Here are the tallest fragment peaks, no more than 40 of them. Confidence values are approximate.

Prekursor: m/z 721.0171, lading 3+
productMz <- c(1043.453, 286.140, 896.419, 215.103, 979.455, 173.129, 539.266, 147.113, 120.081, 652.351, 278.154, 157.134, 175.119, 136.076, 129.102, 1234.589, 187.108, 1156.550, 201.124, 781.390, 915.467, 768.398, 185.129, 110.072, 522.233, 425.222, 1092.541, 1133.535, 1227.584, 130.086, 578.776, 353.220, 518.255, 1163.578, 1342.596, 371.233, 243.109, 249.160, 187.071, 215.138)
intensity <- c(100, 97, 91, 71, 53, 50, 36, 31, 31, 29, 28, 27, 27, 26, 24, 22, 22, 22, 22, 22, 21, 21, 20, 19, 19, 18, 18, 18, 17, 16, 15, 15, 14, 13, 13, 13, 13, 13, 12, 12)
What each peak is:
110.072 immonium H
120.081 immonium F
173.129 a2
175.119 y1
201.124 b2
518.255 y4
768.398 y6
915.467 y7
1133.535 y9
1234.589 y10
Peptide matches:
1. SINQGEGQLTSMFHIEVDR | very likely, 90%
Modified residues: none | Chemical formula: C91H145N27O32S | Precursor error: +1.2 ppm | Intensity explained: 21% | Protein match: Uncharacterized protein (VC_1492, Q9KRZ1) | Residues: 140-158 | Taxon: Vibrio cholerae | Observed mass: 2160.029 Da | Order not shown by the fragments: S1-I2, N3-L9, S11-M12, H14-I15, E16-D18

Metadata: Derived from Vibrio cholerae O1 biovar El Tor str. N16961. Cells lysed by French Press, membranes pelleted by ultracentrifugation, SDS-PAGE gel cut into 10 bands, in-gel trypsin digestion, nanoLC-MS/MS on Orbitrap Fusion Lumos, data-dependent acquisition. Conditions of this sample: strain: N16961; material: membrane fraction; fraction: gel band 10. The proteins were cleaved with trypsin. Mass spectrometer: Orbitrap Fusion Lumos.